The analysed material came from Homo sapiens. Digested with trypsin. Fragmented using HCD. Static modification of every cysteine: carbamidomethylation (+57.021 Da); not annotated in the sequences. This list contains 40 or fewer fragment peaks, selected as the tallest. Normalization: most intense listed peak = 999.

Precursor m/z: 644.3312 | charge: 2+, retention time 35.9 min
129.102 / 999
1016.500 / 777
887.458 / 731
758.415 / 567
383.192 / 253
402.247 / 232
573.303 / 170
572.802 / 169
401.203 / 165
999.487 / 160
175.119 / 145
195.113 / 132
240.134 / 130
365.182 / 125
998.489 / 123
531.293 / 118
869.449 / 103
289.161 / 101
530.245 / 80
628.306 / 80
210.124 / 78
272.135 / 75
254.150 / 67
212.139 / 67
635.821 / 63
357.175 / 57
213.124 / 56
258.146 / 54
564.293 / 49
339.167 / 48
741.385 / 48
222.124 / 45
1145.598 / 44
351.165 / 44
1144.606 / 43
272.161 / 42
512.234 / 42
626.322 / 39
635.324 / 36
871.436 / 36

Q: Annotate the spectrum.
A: 175.12 = y1 | 289.16 = y2 | 402.25 = y3 | 531.29 = y4 | 758.42 = y6 | 887.46 = y7 | 1016.50 = y8 | 1144.61 = y9 | 572.80 = y9^2+ | 272.16 = b2 | 401.20 = b3 | 530.25 = b4 | 272.14 = y2-NH3 | 628.31 = y5-NH3 | 741.39 = y6-NH3 | 869.45 = y7-H2O | 998.49 = y8-H2O | 564.29 = y9-NH3^2+ | 254.15 = b2-H2O | 383.19 = b3-H2O | 512.23 = b4-H2O | 635.32 = prec-H2O^2+ | 635.82 = prec-NH3^2+ | 240.13 = int KE-H2O | 258.15 = int KE | 339.17 = int EIN-H2O | 357.18 = int EIN | 573.30 = y9^2+ isotope

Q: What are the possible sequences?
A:
1. [Acetyl]-TKEEINELNR (confidence 0.99)

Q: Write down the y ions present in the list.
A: y1, y2, y3, y4, y6, y7, y8 and y9.

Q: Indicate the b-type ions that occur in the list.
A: b2, b3 and b4.

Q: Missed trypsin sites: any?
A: Uncut after K2; total 1.

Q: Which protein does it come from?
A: Keratin, type II cuticular Hb3 (KRT83, P78385), residues 323 to 332 (not unique: other genes encoding it, 4).